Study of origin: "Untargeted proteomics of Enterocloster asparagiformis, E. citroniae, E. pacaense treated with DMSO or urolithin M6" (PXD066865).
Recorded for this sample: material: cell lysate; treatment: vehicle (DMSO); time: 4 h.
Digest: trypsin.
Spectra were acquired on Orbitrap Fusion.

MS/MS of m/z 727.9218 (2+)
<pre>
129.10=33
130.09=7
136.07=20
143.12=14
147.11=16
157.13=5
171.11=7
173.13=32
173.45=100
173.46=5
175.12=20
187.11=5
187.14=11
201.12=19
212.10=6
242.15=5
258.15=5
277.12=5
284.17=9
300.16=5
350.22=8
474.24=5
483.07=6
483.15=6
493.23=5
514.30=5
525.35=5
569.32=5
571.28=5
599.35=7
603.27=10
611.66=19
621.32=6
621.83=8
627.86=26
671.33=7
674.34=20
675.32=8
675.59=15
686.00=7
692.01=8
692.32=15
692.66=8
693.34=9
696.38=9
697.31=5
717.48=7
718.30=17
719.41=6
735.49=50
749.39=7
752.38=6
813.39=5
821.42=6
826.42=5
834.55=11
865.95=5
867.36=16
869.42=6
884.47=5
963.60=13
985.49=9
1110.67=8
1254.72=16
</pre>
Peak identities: 147.11 y1 +K, 284.17 y2 +H, 525.35 y4 +KL, 735.49 y6 +PI, 834.55 y7 +V, 963.60 y8 +E, 1110.67 y9 +F, 599.35 y10^2+ +S, 1254.72 y11 +G, 627.86 y11^2+, 201.12 b2 +SI, 258.15 b3 +G, 129.10 y1-H2O, 130.09 y1-NH3, 474.24 b5-H2O, 603.27 b6-H2O, 173.13 a2, 719.41 p-NH3^2+
Peptide candidates:
1. SIGSFEVPIKLHK 99%
Formula: C68H111N17O18
Monoisotopic mass: 1453.8293 Da
Mass error: -0.2 ppm
Cleavages seen: 9 of 12
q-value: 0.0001
Observed mass: 1453.829 Da